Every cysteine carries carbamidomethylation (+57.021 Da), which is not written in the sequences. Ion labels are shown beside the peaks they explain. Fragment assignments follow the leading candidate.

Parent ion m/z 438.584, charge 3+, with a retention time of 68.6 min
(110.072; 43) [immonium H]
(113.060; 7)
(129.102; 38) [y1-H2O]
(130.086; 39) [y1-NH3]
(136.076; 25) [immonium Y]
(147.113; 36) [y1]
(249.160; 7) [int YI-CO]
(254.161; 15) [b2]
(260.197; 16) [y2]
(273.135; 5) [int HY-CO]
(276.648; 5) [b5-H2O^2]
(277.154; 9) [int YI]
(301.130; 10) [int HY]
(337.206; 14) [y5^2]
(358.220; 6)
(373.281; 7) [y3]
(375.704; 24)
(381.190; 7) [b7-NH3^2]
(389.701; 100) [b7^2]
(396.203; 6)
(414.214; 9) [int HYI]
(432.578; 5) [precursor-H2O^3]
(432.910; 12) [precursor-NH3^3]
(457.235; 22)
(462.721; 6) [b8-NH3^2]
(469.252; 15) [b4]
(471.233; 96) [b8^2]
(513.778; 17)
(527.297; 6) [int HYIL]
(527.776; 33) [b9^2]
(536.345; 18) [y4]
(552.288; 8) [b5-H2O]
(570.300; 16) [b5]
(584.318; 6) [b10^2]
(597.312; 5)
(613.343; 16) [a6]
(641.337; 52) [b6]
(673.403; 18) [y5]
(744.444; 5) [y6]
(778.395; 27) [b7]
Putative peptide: RPSQTAHYILK, very strong, 99%
Modifications: none; Molecular formula: C59H96N18O16; Calculated mass: 1312.7252 Da; Measured neutral mass: 1312.730 Da; Order not shown by the fragments: R1-P2, S3-Q4

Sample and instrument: Sample organism: Homo sapiens. Proteins were subjected to digestion with trypsin. The method of fragmentation was HCD.